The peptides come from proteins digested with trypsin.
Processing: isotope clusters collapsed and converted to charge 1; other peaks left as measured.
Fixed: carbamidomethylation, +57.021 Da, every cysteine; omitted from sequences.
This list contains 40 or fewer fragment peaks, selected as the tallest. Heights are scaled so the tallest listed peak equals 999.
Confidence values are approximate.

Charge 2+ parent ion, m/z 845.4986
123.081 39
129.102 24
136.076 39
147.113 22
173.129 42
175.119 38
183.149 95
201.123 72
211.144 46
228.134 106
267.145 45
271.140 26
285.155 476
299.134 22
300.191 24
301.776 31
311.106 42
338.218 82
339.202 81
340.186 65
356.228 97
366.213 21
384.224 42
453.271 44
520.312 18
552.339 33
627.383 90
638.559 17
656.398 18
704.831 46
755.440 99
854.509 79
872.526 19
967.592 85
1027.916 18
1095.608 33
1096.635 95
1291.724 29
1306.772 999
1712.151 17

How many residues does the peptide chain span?
Length: 15 residues.

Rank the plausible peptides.
INGVPIELVQPEILR (0.99)

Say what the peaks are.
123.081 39 n/a
129.102 24 n/a
136.076 39 n/a
147.113 22 n/a
173.129 42 n/a
175.119 38 y1
183.149 95 internal PI-28
201.123 72 n/a
211.144 46 internal PI
228.134 106 b2
267.145 45 b3-18
271.140 26 internal NGV
285.155 476 b3
299.134 22 n/a
300.191 24 n/a
301.776 31 n/a
311.106 42 n/a
338.218 82 n/a
339.202 81 n/a
340.186 65 internal PIE
356.228 97 a4
366.213 21 b4-18
384.224 42 b4
453.271 44 internal PIEL
520.312 18 n/a
552.339 33 internal PIELV
627.383 90 y5
638.559 17 n/a
656.398 18 n/a
704.831 46 n/a
755.440 99 y6
854.509 79 y7
872.526 19 n/a
967.592 85 y8
1027.916 18 n/a
1095.608 33 n/a
1096.635 95 y9
1291.724 29 n/a
1306.772 999 y11
1712.151 17 n/a